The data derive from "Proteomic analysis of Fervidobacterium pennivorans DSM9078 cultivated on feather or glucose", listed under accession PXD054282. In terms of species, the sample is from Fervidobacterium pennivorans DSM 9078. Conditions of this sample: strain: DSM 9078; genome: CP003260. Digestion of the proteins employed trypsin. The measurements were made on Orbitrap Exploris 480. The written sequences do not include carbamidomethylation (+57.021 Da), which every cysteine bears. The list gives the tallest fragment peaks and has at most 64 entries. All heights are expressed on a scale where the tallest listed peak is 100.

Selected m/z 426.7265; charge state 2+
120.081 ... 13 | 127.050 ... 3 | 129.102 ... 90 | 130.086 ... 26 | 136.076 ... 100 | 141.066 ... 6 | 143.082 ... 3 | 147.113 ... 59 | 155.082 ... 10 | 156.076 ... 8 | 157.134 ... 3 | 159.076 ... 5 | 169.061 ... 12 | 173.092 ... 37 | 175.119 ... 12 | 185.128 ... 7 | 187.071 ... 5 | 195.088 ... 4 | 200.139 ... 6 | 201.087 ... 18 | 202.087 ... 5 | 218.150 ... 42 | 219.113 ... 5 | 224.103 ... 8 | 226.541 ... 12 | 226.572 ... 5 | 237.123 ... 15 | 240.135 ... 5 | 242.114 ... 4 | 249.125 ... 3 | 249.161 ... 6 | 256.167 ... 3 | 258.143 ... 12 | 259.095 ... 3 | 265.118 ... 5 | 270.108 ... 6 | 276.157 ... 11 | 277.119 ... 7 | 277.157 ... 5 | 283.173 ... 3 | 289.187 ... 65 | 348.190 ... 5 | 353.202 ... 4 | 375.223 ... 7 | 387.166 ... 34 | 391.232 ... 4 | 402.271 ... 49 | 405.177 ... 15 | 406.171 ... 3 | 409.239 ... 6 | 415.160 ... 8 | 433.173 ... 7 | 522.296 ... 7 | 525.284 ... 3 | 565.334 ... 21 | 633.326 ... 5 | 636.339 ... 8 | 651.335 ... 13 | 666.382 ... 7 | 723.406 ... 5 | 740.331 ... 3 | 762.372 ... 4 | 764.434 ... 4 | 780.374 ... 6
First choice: EGTYLAAK (prob. 0.99)
Mods: none | Molecular formula: C38H61N9O13 | Mass error: -0.5 ppm | Bond coverage: 7 of 7 | From protein: Phosphoenolpyruvate carboxykinase (Ferpe_0968, H9UC35) | Species: Fervidobacterium pennivorans | Order not fixed by the main ion series: none
Peak identities:
120.081 ... 13 [?] | 127.050 ... 3 [?] | 129.102 ... 90 [y1-H2O] | 130.086 ... 26 [y1-NH3] | 136.076 ... 100 [Y immonium] | 141.066 ... 6 [?] | 143.082 ... 3 [internal-AA] | 147.113 ... 59 [y1] | 155.082 ... 10 [?] | 156.076 ... 8 [?] | 157.134 ... 3 [internal-LA-CO] | 159.076 ... 5 [a2] | 169.061 ... 12 [b2-H2O] | 173.092 ... 37 [?] | 175.119 ... 12 [?] | 185.128 ... 7 [internal-LA] | 187.071 ... 5 [b2] | 195.088 ... 4 [?] | 200.139 ... 6 [y2-H2O] | 201.087 ... 18 [?] | 202.087 ... 5 [?] | 218.150 ... 42 [y2] | 219.113 ... 5 [?] | 224.103 ... 8 [?] | 226.541 ... 12 [?] | 226.572 ... 5 [?] | 237.123 ... 15 [internal-TY-CO] | 240.135 ... 5 [?] | 242.114 ... 4 [?] | 249.125 ... 3 [?] | 249.161 ... 6 [internal-YL-CO] | 256.167 ... 3 [internal-LAA] | 258.143 ... 12 [?] | 259.095 ... 3 [?] | 265.118 ... 5 [internal-TY] | 270.108 ... 6 [b3-H2O] | 276.157 ... 11 [?] | 277.119 ... 7 [?] | 277.157 ... 5 [internal-YL] | 283.173 ... 3 [y5++] | 289.187 ... 65 [y3] | 348.190 ... 5 [internal-YLA] | 353.202 ... 4 [y7-H2O++] | 375.223 ... 7 [?] | 387.166 ... 34 [?] | 391.232 ... 4 [?] | 402.271 ... 49 [y4] | 405.177 ... 15 [?] | 406.171 ... 3 [?] | 409.239 ... 6 [?] | 415.160 ... 8 [?] | 433.173 ... 7 [b4-H2O] | 522.296 ... 7 [?] | 525.284 ... 3 [?] | 565.334 ... 21 [y5] | 633.326 ... 5 [?] | 636.339 ... 8 [?] | 651.335 ... 13 [?] | 666.382 ... 7 [y6] | 723.406 ... 5 [y7] | 740.331 ... 3 [?] | 762.372 ... 4 [?] | 764.434 ... 4 [?] | 780.374 ... 6 [?]